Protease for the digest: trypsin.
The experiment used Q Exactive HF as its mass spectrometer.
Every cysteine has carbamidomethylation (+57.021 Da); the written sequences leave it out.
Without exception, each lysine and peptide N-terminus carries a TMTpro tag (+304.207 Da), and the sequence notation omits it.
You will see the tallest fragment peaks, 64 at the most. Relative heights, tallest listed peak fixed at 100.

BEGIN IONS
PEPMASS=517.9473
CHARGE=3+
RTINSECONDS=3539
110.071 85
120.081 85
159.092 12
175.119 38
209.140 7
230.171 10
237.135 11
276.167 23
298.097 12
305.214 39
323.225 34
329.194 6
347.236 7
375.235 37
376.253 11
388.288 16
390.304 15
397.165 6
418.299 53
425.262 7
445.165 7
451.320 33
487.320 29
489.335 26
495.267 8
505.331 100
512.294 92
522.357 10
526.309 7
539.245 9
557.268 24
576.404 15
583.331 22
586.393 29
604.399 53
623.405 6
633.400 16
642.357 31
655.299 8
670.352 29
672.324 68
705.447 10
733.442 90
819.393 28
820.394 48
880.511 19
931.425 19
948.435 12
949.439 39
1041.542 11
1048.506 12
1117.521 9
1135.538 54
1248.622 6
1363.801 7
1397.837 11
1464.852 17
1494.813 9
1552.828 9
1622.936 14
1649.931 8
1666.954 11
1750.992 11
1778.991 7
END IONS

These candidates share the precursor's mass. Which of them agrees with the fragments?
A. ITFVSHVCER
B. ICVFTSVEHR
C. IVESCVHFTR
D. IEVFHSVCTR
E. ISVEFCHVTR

Answer: E (ISVEFCHVTR). Matched b and y ion counts: 2 for A, 2 for B, 5 for C, 3 for D and 12 for E.

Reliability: very strong
Fragment annotation:
immonium H	110.071
immonium F	120.081
y1	175.119
internal-HV-CO	209.140
internal-HV	237.135
y2	276.167
internal-CH	298.097
whole tag	305.214
y3	375.235
a1	390.304
internal-CHV	397.165
b1	418.299
internal-FCH	445.165
b2-H2O	487.320
y4-NH3	495.267
b2	505.331
y4	512.294
a3	576.404
b3-H2O	586.393
b3	604.399
y5-NH3	655.299
y5	672.324
a4	705.447
b4	733.442
y6	819.393
b5	880.511
y7	948.435